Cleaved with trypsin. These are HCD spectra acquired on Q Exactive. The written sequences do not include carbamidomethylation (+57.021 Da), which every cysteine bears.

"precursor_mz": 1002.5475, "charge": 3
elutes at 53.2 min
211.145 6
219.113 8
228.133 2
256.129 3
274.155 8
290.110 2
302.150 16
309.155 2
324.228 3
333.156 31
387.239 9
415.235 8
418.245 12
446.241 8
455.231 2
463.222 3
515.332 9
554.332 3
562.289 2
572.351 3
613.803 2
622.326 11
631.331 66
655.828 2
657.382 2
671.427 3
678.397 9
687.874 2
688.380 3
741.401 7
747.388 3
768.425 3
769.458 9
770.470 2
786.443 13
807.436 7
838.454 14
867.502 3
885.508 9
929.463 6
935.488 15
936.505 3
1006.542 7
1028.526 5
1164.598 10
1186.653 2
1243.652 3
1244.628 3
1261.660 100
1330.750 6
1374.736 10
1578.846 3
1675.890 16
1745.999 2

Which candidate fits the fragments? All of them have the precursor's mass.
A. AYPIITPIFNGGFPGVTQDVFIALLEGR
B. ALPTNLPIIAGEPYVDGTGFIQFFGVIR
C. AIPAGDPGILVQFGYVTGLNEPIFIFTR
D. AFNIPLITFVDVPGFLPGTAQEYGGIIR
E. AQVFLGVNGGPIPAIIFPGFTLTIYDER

Candidate D: AFNIPLITFVDVPGFLPGTAQEYGGIIR. The b and y ion matches total 0 for A, 0 for B, 1 for C, 18 for D and 2 for E.

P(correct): 99%
Fragment matches:
y12+	1261.660
y12++	631.331
b3+	333.156
y16+	1675.890
PGF internal	302.150
y8+	935.488
y16++	838.454
a4+	418.245
y12-H2O++	622.326
y11+	1164.598
y13+	1374.736
y6+	678.397
y5+	515.332
b7+	769.458
PGFL internal	415.235
b4+	446.241
b2+	219.113
y9+	1006.542
y7+	807.436
b12+	1330.750
IP internal	211.145
y18-H2O++	936.505
y13++ M+1	688.380
y12-H2O+	1243.652
IPL internal	324.228
y15+	1578.846
y12-NH3+	1244.628
PGT internal	256.129
TFVD internal	463.222
NI internal	228.133
y13++	687.874